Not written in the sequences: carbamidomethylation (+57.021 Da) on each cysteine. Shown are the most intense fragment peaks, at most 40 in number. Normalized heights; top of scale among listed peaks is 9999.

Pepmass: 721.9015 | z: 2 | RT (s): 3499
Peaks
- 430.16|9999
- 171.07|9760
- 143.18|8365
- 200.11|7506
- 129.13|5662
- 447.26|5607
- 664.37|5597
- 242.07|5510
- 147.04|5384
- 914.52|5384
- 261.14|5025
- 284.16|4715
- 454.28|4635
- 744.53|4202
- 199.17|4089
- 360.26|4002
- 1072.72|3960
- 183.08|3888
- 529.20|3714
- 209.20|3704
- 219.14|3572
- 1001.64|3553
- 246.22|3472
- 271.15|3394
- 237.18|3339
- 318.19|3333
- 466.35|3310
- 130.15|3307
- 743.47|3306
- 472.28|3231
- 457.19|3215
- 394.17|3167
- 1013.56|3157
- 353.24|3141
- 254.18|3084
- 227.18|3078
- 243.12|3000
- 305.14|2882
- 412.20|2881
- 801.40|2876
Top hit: YEHVLGALLSVGGK - 0.99
PTMs: none
Calculated mass: 1441.7929 Da
Share of listed intensity explained: 33%
Bond coverage: 8 of 13
Protein: Phosphatidylinositol 4-phosphate 3-kinase C2 domain-containing subunit alpha (PIK3C2A, O00443)
Position in protein: 1027-1040
Precursor neutral mass: 1441.788 Da
Order not fixed by the main ion series: Y1-H3, A7-L9
Assigned peaks:
b3	430.16
y1-18	129.13
y5	447.26
y1	147.04
y10	914.52
y3	261.14
y8	744.53
y4	360.26
b4	529.20
y11	1013.56
b3-18	412.20
y9	801.40

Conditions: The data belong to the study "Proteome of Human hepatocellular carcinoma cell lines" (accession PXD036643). Sample species: Homo sapiens. Conditions of this sample: run type: fraction series; strain: HCCLM3; material: cultured cells; health: hepatocellular carcinoma; medium: DMEM with 10% fetal bovine serum; extract: whole-cell lysate tryptic peptides, high-pH reversed-phase fractionated; fraction: 1. The digestion used trypsin. These are HCD spectra acquired on Q Exactive HF. Fragment tolerance: 0.5 m/z.